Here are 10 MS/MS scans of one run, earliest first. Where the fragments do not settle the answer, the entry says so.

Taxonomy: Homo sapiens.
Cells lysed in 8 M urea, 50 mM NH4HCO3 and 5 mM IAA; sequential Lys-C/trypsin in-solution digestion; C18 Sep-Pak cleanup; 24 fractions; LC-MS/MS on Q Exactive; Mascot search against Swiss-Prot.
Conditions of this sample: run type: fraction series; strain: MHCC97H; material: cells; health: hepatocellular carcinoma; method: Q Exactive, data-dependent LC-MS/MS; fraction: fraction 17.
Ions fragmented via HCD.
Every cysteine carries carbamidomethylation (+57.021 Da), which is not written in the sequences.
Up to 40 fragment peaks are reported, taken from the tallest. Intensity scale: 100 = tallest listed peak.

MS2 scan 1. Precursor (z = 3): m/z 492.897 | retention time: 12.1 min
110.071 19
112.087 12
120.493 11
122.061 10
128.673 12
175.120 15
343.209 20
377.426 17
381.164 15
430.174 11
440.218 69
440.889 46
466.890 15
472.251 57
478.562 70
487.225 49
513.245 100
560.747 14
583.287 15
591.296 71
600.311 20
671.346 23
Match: [Carbamyl]-DHRPPCAQEAPR
How sure: very high
PTMs: carbamylation on the N-terminus | Theoretical neutral mass: 1475.6688 Da
Peak labels: imm H 110.071, imm R-NH3 112.087, y1 175.120, y3 343.209, y11^3+ 440.218, y4 472.251, precursor-NH3^3+ 487.225, y9^2+ 513.245, y5-NH3 583.287, y10^2+ 591.296, y5 600.311, y6 671.346

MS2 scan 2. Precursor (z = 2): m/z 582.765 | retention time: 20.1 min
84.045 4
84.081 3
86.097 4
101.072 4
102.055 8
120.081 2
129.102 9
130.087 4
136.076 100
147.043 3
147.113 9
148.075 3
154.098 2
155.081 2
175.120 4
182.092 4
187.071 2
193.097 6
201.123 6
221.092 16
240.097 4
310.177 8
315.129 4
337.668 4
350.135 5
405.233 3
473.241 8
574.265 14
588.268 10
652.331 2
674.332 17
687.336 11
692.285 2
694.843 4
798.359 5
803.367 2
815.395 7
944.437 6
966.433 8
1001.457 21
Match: YGEQVDYYK
How sure: very high
PTMs: none | Theoretical neutral mass: 1163.5135 Da
Peak labels: imm E-H2O 84.045, imm K-NH3 84.081, imm Q 101.072, imm E 102.055, y1-H2O 129.102, y1-NH3 130.087, imm Y 136.076, y1 147.113, int GE 187.071, a2 193.097, b2 221.092, y2 310.177, int GEQ 315.129, b3 350.135, y3 473.241, y4 588.268, y5 687.336, b6 692.285, y6 815.395, y7 944.437, y8 1001.457

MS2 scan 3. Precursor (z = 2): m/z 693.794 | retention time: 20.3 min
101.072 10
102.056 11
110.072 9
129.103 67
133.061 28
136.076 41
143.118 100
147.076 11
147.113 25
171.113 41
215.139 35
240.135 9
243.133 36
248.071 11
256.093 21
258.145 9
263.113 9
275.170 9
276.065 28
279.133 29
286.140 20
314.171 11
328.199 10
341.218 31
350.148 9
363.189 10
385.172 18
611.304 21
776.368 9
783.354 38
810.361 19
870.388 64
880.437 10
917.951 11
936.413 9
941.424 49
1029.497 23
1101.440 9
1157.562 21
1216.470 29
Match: GIDCASGDTFTDK
How sure: very high
PTMs: only the fixed ones | Theoretical neutral mass: 1385.5769 Da
Peak labels: y1-H2O 129.103, a2 143.118, y1 147.113, b2 171.113, int DC-CO 248.071, a3 258.145, int DC 276.065, b3 286.140, y3 363.189, y5 611.304, y7 783.354, y8 870.388, y9 941.424, y11 1216.470

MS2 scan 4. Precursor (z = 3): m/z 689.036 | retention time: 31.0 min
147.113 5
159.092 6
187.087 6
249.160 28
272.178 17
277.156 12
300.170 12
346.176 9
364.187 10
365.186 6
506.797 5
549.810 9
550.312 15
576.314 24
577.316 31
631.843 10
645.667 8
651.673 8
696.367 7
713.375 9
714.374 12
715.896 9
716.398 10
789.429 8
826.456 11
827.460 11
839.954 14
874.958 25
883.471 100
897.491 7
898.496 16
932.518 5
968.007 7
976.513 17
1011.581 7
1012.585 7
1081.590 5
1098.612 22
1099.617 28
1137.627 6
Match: LWSTFHRPELVRPALEN
How sure: high
PTMs: none | Theoretical neutral mass: 2064.0905 Da
Peak labels: imm W 159.092, a2 272.178, b2 300.170, y12^2+ 715.896, y12^2+ isotope 716.398, y13^2+ 789.429, y14^2+ 839.954, y15-NH3^2+ 874.958, y15^2+ 883.471, y16^2+ 976.513, y10 1137.627

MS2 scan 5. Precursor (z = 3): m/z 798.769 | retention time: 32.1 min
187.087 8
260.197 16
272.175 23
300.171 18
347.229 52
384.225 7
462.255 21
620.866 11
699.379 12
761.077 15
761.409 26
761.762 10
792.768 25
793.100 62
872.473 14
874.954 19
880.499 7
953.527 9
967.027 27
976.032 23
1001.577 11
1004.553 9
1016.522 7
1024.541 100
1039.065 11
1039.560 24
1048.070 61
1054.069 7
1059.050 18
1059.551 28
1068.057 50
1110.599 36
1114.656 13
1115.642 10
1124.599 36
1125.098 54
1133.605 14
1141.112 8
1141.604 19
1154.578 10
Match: LWSTFHRPELVRPALEN[Deamidated]SLK
How sure: very high
PTMs: deamidation on N17 | Theoretical neutral mass: 2393.2856 Da
Peak labels: y2 260.197, a2 272.175, b2 300.171, y3 347.229, y4 462.255, y11^2+ 620.866, y19^3+ 761.077, y19^3+ isotope 761.409, precursor-H2O^3+ 792.768, precursor-NH3^3+ 793.100, y8 872.473, y15^2+ 880.499, b16^2+ 967.027, y17^2+ 1004.553, b17^2+ 1024.541, y18-H2O^2+ 1039.065, y18-NH3^2+ 1039.560, y18^2+ 1048.070, b18-H2O^2+ 1059.050, b18-NH3^2+ 1059.551, b18^2+ 1068.057, b19^2+ 1124.599, b19^2+ isotope 1125.098, y19^2+ 1141.112, b9 1154.578

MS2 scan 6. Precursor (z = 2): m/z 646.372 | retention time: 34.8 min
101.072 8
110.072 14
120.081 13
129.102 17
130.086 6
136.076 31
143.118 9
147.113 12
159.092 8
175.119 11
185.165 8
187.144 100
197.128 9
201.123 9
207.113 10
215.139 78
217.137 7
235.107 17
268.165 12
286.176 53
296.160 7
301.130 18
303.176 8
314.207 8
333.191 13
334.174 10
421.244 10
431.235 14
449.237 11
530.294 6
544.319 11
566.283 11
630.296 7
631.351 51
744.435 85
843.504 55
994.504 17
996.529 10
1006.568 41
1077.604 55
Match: TLAYVISLQGAR
How sure: very high
PTMs: none | Theoretical neutral mass: 1290.7296 Da
Peak labels: imm Q 101.072, imm Y 136.076, y1 175.119, a2 187.144, b2-H2O 197.128, int IS 201.123, int AY-CO 207.113, b2 215.139, int AY 235.107, b3-H2O 268.165, b3 286.176, y3 303.176, int ISL 314.207, int AYV 334.174, a4 421.244, y4 431.235, b4 449.237, b5-H2O 530.294, y5 544.319, y6 631.351, y7 744.435, y8 843.504, y9 1006.568, y10 1077.604

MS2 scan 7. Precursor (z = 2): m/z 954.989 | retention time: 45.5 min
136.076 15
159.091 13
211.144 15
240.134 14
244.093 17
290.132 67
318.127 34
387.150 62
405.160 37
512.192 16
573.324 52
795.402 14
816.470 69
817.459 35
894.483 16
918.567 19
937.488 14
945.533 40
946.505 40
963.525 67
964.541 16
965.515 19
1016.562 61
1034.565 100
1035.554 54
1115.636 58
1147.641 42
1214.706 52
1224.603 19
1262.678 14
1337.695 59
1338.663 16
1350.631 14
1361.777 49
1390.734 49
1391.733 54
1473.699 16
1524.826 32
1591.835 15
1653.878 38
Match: MWSIENIAFGSGGGLLQK with an M+1 precursor
How sure: moderate
Not ruled out: MWSIEN[Deamidated]IAFGSGGGLLQK - very low
Peak labels under the best match: imm W 159.091, int EN 244.093, a2 290.132, b2 318.127, b3-H2O 387.150, b3 405.160, y10-NH3 946.505, y10 963.525, y11-H2O 1016.562, y11 1034.565, y12 1147.641, b13 1350.631, y14 1390.734, y14 isotope 1391.733

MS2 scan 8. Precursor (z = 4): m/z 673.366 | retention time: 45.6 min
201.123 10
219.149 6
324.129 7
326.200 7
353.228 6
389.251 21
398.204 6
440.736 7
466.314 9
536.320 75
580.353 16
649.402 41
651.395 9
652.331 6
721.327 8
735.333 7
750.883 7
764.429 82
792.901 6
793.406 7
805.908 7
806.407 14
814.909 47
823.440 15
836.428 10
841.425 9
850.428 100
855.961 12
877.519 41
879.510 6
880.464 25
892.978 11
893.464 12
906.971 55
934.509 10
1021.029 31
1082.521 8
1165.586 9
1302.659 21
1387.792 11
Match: RPVINAGDGVGEHPTQALLDIFTIR with an M+1 precursor
How sure: high
PTMs: none | Theoretical neutral mass: 2688.4347 Da
Peak labels: int GEH 324.129, b6^2+ 326.200, b3 353.228, y3 389.251, int PTQA 398.204, b9^2+ 440.736, b4 466.314, y4 536.320, b5 580.353, y5 649.402, b6 651.395, b15^2+ 750.883, y6 764.429, b16-H2O^2+ 805.908, b8-NH3 806.407, b16^2+ 814.909, b8 823.440, b17-H2O^2+ 841.425, b17^2+ 850.428, y15^2+ 855.961, y7 877.519, b9 880.464, b18^2+ 906.971, b20^2+ 1021.029, b12 1165.586, b13 1302.659, y12 1387.792

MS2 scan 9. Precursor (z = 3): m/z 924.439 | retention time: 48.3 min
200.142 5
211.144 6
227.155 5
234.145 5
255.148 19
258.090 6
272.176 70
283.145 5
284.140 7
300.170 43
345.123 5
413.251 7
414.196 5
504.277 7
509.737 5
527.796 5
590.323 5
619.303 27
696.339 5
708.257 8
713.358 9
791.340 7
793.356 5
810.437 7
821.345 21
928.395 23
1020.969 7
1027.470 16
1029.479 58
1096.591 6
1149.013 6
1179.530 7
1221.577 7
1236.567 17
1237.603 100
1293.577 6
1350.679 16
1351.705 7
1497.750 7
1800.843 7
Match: WLLDGQPCSSEFLPIVHCYSFSK with an M+1 precursor
How sure: high
PTMs: only the fixed ones | Theoretical neutral mass: 2769.2931 Da
Peak labels: int LP 211.144, y2 234.145, int PC 258.090, a2 272.176, b2 300.170, int PCS 345.123, b3 413.251, int LDGQ 414.196, y10^2+ 619.303, b6-NH3 696.339, b6 713.358, y6 791.340, y7 928.395, y17-NH3^2+ 1020.969, y8 1027.470, y17^2+ 1029.479, y20^2+ 1179.530, y10 1237.603, y11 1350.679, y12 1497.750, y15 1800.843

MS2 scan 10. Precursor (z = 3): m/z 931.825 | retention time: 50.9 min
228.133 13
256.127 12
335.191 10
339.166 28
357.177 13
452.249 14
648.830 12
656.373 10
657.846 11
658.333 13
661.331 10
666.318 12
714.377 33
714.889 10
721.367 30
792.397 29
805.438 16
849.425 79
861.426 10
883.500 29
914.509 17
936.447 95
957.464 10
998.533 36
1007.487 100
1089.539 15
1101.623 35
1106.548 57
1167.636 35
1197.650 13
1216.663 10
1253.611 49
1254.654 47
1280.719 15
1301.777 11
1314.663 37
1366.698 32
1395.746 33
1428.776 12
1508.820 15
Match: LRGETVQVDTTNILFVASGAFNGLDR
How sure: high
PTMs: none | Theoretical neutral mass: 2792.4457 Da
Peak labels: int VQ 228.133, b12-H2O^2+ 648.830, b6 656.373, b12^2+ 657.846, b13^2+ 714.377, y6 721.367, y7 792.397, y8 849.425, b8 883.500, y9 936.447, b9 998.533, y10 1007.487, y11-NH3 1089.539, y11 1106.548, y12 1253.611, b12 1314.663, y13 1366.698